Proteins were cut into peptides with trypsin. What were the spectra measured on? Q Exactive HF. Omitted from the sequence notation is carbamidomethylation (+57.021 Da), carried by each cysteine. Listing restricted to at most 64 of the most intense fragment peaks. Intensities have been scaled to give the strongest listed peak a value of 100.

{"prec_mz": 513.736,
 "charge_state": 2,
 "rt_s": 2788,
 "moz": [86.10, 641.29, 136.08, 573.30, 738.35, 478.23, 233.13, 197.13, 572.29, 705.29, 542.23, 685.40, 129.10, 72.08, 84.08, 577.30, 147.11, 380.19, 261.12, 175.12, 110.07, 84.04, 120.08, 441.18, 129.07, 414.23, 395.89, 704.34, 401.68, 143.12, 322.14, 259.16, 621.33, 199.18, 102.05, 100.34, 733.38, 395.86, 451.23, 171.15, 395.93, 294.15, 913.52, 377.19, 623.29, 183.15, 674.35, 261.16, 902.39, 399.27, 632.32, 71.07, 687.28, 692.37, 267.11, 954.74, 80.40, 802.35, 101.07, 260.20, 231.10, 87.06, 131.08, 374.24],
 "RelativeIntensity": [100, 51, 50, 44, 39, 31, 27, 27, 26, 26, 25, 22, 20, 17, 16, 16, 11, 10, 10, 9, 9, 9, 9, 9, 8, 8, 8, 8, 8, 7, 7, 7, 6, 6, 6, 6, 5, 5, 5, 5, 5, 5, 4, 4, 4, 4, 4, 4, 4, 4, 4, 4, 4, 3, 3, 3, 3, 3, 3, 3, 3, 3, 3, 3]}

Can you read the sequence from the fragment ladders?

The neutral mass of the precursor (m/z 513.736, 2+) is 1025.457 Da.

y series read C-terminus first; origin at water plus a proton (19.018):
y1 147.11: +128.09 = K
y2 294.15: +147.04 = M(+15.99)
y3 441.18: +147.03 = M(+15.99)
y4 542.23: +101.05 = T
y5 705.29: +163.06 = Y
Mass difference, last y ion to MH+: 321.17 = a gap, not read here

Sequence with mass gaps: [321.17]YTM[Oxidation]M[Oxidation]K.

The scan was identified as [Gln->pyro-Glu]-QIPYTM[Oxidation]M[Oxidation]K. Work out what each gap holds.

321.17: [Gln->pyro-Glu]-QIP, 321.169 by calculation
Whole peptide: calculated 1025.456 Da, measured 1025.457.

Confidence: 0.99
Marked peaks: a1 84.04 | Imm-K-NH3 84.08 | Imm-L/I 86.10 | Imm-Q 101.07 | y1-H2O 129.10 | Imm-Y 136.08 | y1 147.11 | a2 197.13 | y2 294.15 | y3-CH4SO 377.19 | y6^2+ 401.68 | y3 441.18 | y4-CH4SO 478.23 | y4 542.23 | y5-CH4SO 641.29 | y5-H2O 687.28 | y5 705.29 | y6-CH4SO 738.35